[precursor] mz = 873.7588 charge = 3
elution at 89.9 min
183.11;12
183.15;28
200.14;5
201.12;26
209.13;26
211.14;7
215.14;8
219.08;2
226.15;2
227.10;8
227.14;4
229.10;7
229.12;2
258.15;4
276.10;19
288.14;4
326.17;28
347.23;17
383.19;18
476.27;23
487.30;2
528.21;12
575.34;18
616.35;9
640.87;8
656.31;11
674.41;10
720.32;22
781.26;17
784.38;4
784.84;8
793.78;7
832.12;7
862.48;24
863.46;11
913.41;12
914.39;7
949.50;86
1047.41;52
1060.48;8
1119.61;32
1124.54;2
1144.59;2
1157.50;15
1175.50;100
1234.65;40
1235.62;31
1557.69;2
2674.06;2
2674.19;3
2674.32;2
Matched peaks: y3+ +SLK = 347.23, y4+ +E = 476.27, y5+ +V = 575.34, y6+ +V = 674.41, y8+ +GM = 862.48, y9+ +S = 949.50, y11+ +GL = 1119.61, y12+ +D = 1234.65, b2+ +KP = 226.15, b6+ = 656.31, b7+ +Q = 784.38, b8+ +E = 913.41, b9+ +F = 1060.48, b10+ +D = 1175.50, b14+ = 1557.69, b2-NH3+ = 209.13, b10-H2O+ = 1157.50, internal LS-H2O = 183.11, internal PL-CO = 183.15, internal LS = 201.12, internal PL = 211.14, internal MS = 219.08, internal PM = 229.10, internal LD = 229.12, internal GLS = 258.15, internal SGM = 276.10, internal DPL = 326.17, internal PLDG = 383.19, internal PPMSD = 528.21
Best match: KPPMSDQEFDPLDGLSGMVVESLK (confidence 99%)
Modifications: none | Formula: C114H183N27O39S2 | Precursor error: -2.4 ppm | Share of listed intensity explained: 73% | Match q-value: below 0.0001 | Observed mass: 2618.255 Da | Order not shown by the fragments: K1-P2, P3-D6, P11-L12, G17-M18, S22-K24

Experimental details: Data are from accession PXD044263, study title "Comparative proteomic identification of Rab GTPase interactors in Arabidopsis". The sample was sourced from Arabidopsis thaliana. The sample: strain: Col-0; material: roots; treatment: naphthyl acetic acid; dose: 5 µM; time: 3 days after treatment (17 days growth); medium: 0.3x Murashige and Skoog, 1% sucrose, liquid; extract: anti-GFP co-immunoprecipitation of crosslinked microsomes. Protease for the digest: trypsin. MS used: Q Exactive.